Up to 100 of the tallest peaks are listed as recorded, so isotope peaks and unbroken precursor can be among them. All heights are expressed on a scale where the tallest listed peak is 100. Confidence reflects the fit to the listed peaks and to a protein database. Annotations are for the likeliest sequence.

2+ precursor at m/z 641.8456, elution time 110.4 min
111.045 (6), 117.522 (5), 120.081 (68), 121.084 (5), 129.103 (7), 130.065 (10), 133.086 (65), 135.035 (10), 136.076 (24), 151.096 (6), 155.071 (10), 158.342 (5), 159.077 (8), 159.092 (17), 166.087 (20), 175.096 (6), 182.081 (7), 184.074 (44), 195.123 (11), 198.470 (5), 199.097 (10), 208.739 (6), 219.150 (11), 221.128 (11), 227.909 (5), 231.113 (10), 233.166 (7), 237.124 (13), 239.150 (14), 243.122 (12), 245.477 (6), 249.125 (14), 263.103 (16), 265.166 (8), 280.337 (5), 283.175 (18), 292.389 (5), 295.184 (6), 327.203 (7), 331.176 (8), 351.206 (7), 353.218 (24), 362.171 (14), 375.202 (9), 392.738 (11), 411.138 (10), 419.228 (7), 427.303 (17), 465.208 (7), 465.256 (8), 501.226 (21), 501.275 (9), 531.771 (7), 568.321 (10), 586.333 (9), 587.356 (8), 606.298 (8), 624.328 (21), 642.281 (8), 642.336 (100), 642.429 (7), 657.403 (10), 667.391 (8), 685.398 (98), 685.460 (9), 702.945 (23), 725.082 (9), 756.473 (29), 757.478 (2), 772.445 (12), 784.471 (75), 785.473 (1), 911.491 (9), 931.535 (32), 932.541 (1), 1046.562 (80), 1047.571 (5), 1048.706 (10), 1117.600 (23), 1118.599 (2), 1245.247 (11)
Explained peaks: 166.09: y1 | 237.12: y2 | 586.33: b5 | 685.40: b6 | 784.47: b7 | 392.74: b7^2 | 931.54: b8 | 1046.56: b9 | 1117.60: b10 | 568.32: b5-H2O | 667.39: b6-H2O | 657.40: a6 | 756.47: a7 | 362.17: internal-VFD | 120.08: Imm-F | 121.08: Imm-F M+1 | 757.48: a7 M+1 | 785.47: b7 M+1 | 932.54: b8 M+1 | 1047.57: b9 M+1 | 1118.60: b10 M+1
Peptide candidates:
  RQTLSVVFDAF (high, 99%)
Chemical formula: C59H91N15O17; Calculated monoisotopic mass: 1281.6717 Da; Mass error: +3.8 ppm; Explained intensity: 40%; Bonds covered: 6 of 10; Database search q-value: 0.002; From protein: GPI-anchor transamidase component PIGT (PIGT, Q969N2); Species: Homo sapiens; Measured neutral mass: 1281.677 Da; Order taken from the database: R1-S5

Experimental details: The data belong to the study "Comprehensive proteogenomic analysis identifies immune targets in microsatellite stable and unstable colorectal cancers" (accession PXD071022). The biological material was derived from Homo sapiens. Experimental condition: material: primary tumor tissue (colon); clinical group: gastrointestinal stromal tumor; extract: HLA class I peptides (W6/32 immunoprecipitation). The peptides went into the measurement without being digested by a protease. Measurements were performed with Orbitrap Ascend as the instrument.